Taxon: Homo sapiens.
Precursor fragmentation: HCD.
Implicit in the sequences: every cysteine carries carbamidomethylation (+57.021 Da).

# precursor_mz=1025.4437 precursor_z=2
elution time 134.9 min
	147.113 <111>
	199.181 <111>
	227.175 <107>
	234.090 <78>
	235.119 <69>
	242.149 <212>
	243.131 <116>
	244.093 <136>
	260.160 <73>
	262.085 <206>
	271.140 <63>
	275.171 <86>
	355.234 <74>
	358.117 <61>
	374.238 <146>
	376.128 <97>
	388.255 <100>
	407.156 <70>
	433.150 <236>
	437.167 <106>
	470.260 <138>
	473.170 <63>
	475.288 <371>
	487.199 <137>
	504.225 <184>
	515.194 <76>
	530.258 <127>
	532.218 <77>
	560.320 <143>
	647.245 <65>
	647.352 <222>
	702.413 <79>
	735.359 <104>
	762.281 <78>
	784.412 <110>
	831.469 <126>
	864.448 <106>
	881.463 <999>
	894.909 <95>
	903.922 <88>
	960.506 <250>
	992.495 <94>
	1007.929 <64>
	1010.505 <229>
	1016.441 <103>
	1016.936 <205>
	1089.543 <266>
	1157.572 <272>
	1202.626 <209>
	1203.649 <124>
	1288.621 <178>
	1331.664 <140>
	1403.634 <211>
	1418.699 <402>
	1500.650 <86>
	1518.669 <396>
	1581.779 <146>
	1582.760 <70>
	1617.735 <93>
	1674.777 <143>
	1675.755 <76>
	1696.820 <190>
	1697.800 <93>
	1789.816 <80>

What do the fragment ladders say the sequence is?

The uncharged mass of the precursor at m/z 1025.4437 (2+) is 2048.873 Da.

Start at 19.018 (water plus a proton) and follow the y series from the C-terminus:
y1 147.113: +128.095 = K
y3 374.238: +227.125 = possibly A + R, or L/I + N, or Q + V
y4 560.320: +186.082 = W
y5 647.352: +87.032 = S
y6 784.412: +137.060 = H
y7 881.463: +97.051 = P
y8 1010.505: +129.042 = E
y9 1157.572: +147.067 = F
y10 1288.621: +131.049 = M
y11 1403.634: +115.013 = D
y12 1518.669: +115.035 = D
y13 1617.735: +99.066 = V
Mass difference, last y ion to MH+: 432.15 = a gap, not read here

With a proton (1.007) as the starting point, the b ladder from the N-terminus reads:
b2 262.085: +261.078 = possibly C(+57.02) + T, or M(+15.99) + N
b3 376.128: +114.043 = N
b4 433.150: +57.022 = G
b5 532.218: +99.068 = V
b6 647.245: +115.027 = D

The steps fix [261.078 Da]NGVDDMFEPHSW[227.125 Da]K, where a mass stands for residues that they leave open.

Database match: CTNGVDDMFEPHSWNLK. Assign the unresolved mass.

C(cam)T weighs 261.078, for the gap of 261.078.
NL weighs 227.127, for the gap of 227.125.
The whole peptide comes to 2048.872 Da, against 2048.873 measured.

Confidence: 0.99
Annotation: 147.113 = y1; 234.090 = a2; 235.119 = internal-PH; 262.085 = b2; 271.140 = internal-NGV; 358.117 = b3-18; 374.238 = y3; 376.128 = b3; 433.150 = b4; 504.225 = a5; 515.194 = b5-17; 532.218 = b5; 560.320 = y4; 647.245 = b6; 647.352 = y5; 735.359 = internal-PHSWNL; 784.412 = y6; 881.463 = y7; 894.909 = y15(2+); 992.495 = y8-18; 1010.505 = y8; 1016.441 = precursor-18(2+); 1016.936 = precursor-17(2+); 1157.572 = y9; 1288.621 = y10; 1403.634 = y11; 1500.650 = y12-18; 1518.669 = y12; 1617.735 = y13
Likely also present: LLQDYSELEEENISLQK [z=2] - 227.175 = b2; 275.171 = y2; 355.234 = b3; 388.255 = y3; 470.260 = b4; 475.288 = y4; 702.413 = y6; 960.506 = y8; 1089.543 = y9; 1202.626 = y10; 1331.664 = y11; 1418.699 = y12